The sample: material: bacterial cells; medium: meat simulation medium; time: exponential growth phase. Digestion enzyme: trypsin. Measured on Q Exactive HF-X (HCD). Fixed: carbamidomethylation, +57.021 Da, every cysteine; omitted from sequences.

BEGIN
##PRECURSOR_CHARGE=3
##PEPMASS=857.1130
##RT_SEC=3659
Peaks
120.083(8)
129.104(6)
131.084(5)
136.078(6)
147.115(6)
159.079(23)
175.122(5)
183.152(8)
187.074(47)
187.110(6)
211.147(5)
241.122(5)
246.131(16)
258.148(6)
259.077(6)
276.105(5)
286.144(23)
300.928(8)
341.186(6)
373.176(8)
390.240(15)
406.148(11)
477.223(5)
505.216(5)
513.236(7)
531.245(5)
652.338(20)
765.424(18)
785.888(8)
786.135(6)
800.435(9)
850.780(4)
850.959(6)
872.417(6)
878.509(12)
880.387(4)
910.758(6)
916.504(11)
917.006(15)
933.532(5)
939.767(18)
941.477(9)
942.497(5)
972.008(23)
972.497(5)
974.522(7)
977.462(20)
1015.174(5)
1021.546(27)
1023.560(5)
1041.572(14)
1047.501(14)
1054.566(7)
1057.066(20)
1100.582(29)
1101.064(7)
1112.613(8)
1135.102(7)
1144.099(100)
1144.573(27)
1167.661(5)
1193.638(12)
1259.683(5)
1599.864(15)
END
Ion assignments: 147.115: y(1) +K | 941.477: y(8) | 1054.566: y(9) +I | 129.104: y(1)-H2O | 246.131: a(2)
Leading candidate: CINGLEDITEGSLLINDIDLHSK
P(correct): 0.60
Competing matches: n/a
Measured neutral mass: 2568.317 Da